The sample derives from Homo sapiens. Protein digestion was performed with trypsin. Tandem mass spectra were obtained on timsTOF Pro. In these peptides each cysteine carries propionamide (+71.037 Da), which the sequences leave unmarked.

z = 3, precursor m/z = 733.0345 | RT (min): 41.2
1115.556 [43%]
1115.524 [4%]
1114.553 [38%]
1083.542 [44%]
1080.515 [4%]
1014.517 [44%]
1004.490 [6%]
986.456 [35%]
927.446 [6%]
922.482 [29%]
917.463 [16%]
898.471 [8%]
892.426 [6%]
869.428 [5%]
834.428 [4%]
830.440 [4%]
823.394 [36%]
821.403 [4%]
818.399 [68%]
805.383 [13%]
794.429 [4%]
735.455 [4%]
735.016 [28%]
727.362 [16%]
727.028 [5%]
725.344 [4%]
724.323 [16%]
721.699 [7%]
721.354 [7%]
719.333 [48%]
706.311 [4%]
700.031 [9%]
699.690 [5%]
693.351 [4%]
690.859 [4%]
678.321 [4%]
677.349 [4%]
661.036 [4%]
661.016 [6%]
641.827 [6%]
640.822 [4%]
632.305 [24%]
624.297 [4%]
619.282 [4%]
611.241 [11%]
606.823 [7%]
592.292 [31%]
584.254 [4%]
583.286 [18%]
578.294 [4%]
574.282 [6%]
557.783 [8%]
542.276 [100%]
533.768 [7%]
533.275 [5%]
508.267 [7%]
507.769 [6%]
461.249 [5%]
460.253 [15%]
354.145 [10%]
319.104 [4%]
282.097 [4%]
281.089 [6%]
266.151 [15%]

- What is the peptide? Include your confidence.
  * TDHGAEIVYKS[Dehydrated]PVVSGDTSPR (confidence 90%)

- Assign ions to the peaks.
  266.15	internal S[Dehydrated]PV
354.15	b(3)
460.25	y(4)
507.77	y(10)^2
508.27	y(10)^2 13C
533.28	y(11)-H2O^2
533.77	y(11)-NH3^2
542.28	y(11)^2
557.78	b(10)^2
583.29	b(11)-H2O^2
592.29	b(11)^2
611.24	b(6)
632.31	y(6)
640.82	b(12)^2
706.31	b(7)-H2O
719.33	y(7)
724.32	b(7)
727.03	precursor-H2O^3
727.36	precursor-NH3^3
805.38	b(8)-H2O
818.40	y(8)
823.39	b(8)
869.43	b(17)^2
917.46	y(9)
922.48	y(18)^2
986.46	b(9)
1014.52	y(10)
1083.54	y(11)
1114.55	b(10)
1115.56	b(10) 13C

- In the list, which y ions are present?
  y4, y6, y7, y8, y9, y10, y11 and y18.

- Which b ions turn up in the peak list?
  b3, b6, b7, b8, b9, b10, b11, b12 and b17.